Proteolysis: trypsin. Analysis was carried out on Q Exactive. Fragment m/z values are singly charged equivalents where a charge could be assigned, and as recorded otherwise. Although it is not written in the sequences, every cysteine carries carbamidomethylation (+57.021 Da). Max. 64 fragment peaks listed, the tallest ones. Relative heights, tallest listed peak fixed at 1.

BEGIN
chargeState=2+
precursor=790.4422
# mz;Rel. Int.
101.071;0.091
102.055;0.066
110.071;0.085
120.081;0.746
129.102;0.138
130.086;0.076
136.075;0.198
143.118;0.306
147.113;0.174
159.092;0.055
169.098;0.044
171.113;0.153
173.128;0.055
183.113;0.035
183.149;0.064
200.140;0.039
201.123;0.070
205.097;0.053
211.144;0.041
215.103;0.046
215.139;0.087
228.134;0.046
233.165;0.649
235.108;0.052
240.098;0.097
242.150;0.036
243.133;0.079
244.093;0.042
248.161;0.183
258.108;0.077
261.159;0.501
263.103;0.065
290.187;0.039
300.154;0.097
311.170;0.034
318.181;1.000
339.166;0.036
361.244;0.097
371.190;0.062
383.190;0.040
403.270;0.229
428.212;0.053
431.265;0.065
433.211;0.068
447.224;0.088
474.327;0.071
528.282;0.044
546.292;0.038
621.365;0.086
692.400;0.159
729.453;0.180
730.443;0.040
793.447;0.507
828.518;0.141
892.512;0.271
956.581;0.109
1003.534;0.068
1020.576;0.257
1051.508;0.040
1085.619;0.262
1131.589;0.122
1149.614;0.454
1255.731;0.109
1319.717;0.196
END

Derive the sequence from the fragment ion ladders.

Charge 2+ and m/z 790.4422 put the neutral mass of the precursor at 1578.870 Da.

y ladder as read from the C-terminus, with water plus a proton (19.018) as the base:
y1 147.113: +128.095 = K
y2 248.161: +101.048 = T
y3 361.244: +113.083 = L/I
y4 474.327: +113.083 = L/I
y5 621.365: +147.038 = M(+15.99)
y6 692.400: +71.035 = A
y7 793.447: +101.047 = T
y8 892.512: +99.065 = V
y9 1020.576: +128.064 = Q
y10 1149.614: +129.038 = E
y12 1319.717: +170.103 = a mass that would fit A + V, or G + L/I
Beyond the last y ion, up to the whole peptide (MH+): 260.16 = a mass that would fit F + L/I

b ions read from the N-terminal end; the starting point is a proton (1.007):
b2 261.159: +260.152 = a mass that would fit F + L/I
b3 318.181: +57.022 = G
b4 431.265: +113.084 = L/I

Putting the steps together: <260.152>GLEQVTAM[Oxidation]LLTK. This is not a full sequence. Mass does not tell L from I, so L stands for either.

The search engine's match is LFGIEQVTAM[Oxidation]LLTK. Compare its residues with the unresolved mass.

260.152 = LF (calculated 260.152)
Whole peptide: calculated 1578.869 Da, measured 1578.870.

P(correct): 99%
Labelled peaks: 101.07: Imm-Q; 102.06: Imm-E; 120.08: Imm-F; 129.10: y1-H2O+; 130.09: y1-NH3+; 143.12: int. GI-CO; 147.11: y1+; 171.11: int. GI; 173.13: int. VT-CO; 183.11: int. VT-H2O; 200.14: int. QV-CO; 201.12: int. VT; 205.10: int. FG; 215.14: int. LT; 228.13: int. QV; 233.17: a2+; 240.10: int. EQ-H2O; 243.13: int. IE; 248.16: y2+; 258.11: int. EQ; 261.16: b2+; 290.19: a3+; 300.15: int. GIE; 318.18: b3+; 361.24: y3+; 371.19: int. IEQ; 403.27: a4+; 428.21: int. GIEQ; 431.27: b4+; 433.21: int. TAM[Oxidation]L; 447.22: int. FGIE; 474.33: y4+; 621.37: y5+; 692.40: y6+; 729.45: y7-CH4SO+; 793.45: y7+; 828.52: y8-CH4SO+; 892.51: y8+; 956.58: y9-CH4SO+; 1020.58: y9+; 1085.62: y10-CH4SO+; 1149.61: y10+; 1255.73: y12-CH4SO+; 1319.72: y12+